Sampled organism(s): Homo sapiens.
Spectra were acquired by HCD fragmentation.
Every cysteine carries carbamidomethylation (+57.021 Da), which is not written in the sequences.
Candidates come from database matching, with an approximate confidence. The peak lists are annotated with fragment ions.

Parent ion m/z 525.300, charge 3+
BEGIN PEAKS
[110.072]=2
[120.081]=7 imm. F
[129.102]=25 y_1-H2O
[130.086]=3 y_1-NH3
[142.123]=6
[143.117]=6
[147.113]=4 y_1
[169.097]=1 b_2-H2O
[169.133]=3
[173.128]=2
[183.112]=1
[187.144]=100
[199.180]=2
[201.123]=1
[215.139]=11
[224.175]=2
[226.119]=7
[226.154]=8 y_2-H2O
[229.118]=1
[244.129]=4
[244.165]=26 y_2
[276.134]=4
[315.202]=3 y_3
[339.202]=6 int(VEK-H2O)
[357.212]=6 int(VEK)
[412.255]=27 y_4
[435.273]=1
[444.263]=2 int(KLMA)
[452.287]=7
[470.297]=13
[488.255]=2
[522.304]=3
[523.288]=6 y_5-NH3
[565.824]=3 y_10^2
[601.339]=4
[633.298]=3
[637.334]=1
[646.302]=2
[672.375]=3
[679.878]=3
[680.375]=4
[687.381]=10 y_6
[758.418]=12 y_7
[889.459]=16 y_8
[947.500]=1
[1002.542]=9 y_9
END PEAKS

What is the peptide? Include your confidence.
SVEKKLMAFQPAPK
Confidence: 0.90

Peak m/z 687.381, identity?
Ion: y_6. m/z: 687.381. Corresponds to the last 6 residues (FQPAPK), charge 1+.

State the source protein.
Pyrroline-5-carboxylate reductase 2 (PYCR2, Q96C36), residues 103 to 116.